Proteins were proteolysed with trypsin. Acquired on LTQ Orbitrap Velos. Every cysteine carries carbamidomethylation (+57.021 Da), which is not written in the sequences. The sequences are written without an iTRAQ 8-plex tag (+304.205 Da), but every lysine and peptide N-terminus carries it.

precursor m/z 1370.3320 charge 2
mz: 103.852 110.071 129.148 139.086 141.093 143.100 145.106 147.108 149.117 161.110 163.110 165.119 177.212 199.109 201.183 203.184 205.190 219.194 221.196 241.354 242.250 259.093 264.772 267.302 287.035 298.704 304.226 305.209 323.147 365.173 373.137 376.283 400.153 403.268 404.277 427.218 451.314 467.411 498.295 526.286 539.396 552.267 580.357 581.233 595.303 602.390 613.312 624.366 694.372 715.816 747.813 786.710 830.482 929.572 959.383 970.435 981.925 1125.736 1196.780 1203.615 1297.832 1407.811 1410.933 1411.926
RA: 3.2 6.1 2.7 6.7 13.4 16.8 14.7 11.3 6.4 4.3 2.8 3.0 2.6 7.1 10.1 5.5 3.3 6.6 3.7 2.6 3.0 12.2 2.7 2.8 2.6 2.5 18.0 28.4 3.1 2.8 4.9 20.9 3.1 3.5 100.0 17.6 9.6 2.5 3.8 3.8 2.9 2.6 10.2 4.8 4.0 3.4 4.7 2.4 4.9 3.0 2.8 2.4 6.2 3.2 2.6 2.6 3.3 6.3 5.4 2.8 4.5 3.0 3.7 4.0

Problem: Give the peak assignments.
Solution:
m/z 451.314: y(1) +K
m/z 580.357: y(2) +E
m/z 1125.736: y(4) +KL
m/z 1196.780: y(5) +A
m/z 1297.832: y(6) +T
m/z 1410.933: y(7) +L
m/z 404.277: b(1) +V
m/z 602.390: b(3) +PT
m/z 830.482: b(5) +ID
m/z 929.572: b(6) +V
m/z 376.283: a(1)
m/z 427.218: int PTID
m/z 526.286: int PTIDV
m/z 613.312: int PTIDVS
m/z 305.209: whole tag
m/z 1411.926: y(7)+i

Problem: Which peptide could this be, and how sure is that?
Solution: VPTIDVSVVDLTAKLEK
Conf.: 0.99

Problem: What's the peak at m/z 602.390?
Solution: Ion b(3) is the peak at m/z 602.390: the first 3 residues (VPT), charge 1+.

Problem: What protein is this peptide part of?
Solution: Glyceraldehyde-3-phosphate dehydrogenase (GapC1, Q9M7R4), residues 274 to 290.

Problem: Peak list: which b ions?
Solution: b1, b3, b5 and b6.

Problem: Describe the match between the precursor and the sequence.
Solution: The m/z should be 1370.3354 in theory, so the error is -2.4 ppm.